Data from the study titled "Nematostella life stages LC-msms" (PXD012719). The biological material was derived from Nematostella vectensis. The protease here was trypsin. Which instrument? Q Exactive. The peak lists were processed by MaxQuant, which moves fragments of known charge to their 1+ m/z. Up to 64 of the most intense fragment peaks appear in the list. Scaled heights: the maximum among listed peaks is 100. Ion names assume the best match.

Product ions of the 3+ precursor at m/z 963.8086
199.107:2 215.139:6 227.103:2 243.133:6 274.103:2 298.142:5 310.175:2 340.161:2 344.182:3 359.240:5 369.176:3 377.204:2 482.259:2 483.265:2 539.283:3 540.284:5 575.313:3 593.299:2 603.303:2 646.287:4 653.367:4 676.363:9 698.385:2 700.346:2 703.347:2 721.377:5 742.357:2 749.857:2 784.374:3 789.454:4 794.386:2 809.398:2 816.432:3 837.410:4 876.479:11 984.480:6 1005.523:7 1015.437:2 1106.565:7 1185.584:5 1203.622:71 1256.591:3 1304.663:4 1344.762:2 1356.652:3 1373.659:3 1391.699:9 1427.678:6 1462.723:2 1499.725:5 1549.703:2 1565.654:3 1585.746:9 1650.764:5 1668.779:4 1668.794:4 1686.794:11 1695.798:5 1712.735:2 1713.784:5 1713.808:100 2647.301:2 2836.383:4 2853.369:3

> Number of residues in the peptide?
Residue count: 27.

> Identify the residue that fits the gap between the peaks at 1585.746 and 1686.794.
For a gap of 101.048, the match is threonine (T), with residue mass 101.048.

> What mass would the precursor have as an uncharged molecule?
The neutral mass is 2888.404 Da, from (m/z − 1.00728) × 3.

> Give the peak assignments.
199.107 = internal-TP, 215.139 = a(2), 243.133 = b(2), 274.103 = internal-ESG, 359.240 = y(3), 369.176 = b(4)-H2O, 575.313 = y(5), 676.363 = y(6), 700.346 = b(7), 749.857 = b(14)^2, 784.374 = b(15)-H2O^2, 789.454 = y(7), 837.410 = b(8), 876.479 = y(8), 984.480 = b(9), 1005.523 = y(9), 1106.565 = y(10), 1203.622 = y(11), 1304.663 = y(12), 1356.652 = b(12), 1391.699 = y(13), 1427.678 = b(13), 1462.723 = y(14), 1585.746 = b(15), 1668.779 = b(16)-H2O, 1686.794 = b(16), 2647.301 = y(25)

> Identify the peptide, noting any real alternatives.
LESGELAHFKDEAASTPTESLTTDLAR - 99%